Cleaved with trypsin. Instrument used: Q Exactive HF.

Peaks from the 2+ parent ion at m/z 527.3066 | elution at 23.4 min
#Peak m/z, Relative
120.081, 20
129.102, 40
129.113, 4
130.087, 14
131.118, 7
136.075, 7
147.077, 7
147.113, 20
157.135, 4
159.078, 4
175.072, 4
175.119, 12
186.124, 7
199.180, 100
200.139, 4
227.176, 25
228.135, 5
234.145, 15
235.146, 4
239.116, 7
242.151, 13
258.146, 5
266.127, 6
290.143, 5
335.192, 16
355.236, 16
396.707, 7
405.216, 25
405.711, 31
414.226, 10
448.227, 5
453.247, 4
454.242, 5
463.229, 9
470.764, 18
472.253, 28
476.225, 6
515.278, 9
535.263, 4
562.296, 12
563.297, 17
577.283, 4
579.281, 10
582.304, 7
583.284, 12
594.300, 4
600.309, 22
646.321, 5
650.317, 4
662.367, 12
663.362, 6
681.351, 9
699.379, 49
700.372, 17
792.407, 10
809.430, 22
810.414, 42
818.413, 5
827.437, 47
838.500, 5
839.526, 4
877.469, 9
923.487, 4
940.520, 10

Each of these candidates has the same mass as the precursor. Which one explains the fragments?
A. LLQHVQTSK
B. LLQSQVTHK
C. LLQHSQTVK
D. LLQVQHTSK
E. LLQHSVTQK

D (LLQVQHTSK).

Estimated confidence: 99%
Assignments: 129.102 is y1-H2O+ | 130.087 is y1-NH3+ | 147.113 is y1+ | 199.180 is a2+ | 200.139 is internal QV-CO | 227.176 is b2+ | 228.135 is internal QV | 234.145 is y2+ | 239.116 is internal HT | 242.151 is internal LQ | 266.127 is internal QH | 335.192 is y3+ | 355.236 is b3+ | 405.216 is y7-H2O++ | 405.711 is y7-NH3++ | 414.226 is y7++ | 454.242 is y4-H2O+ | 470.764 is y8++ | 472.253 is y4+ | 582.304 is y5-H2O+ | 583.284 is y5-NH3+ | 600.309 is y5+ | 699.379 is y6+ | 809.430 is y7-H2O+ | 810.414 is y7-NH3+ | 827.437 is y7+ | 923.487 is y8-NH3+ | 940.520 is y8+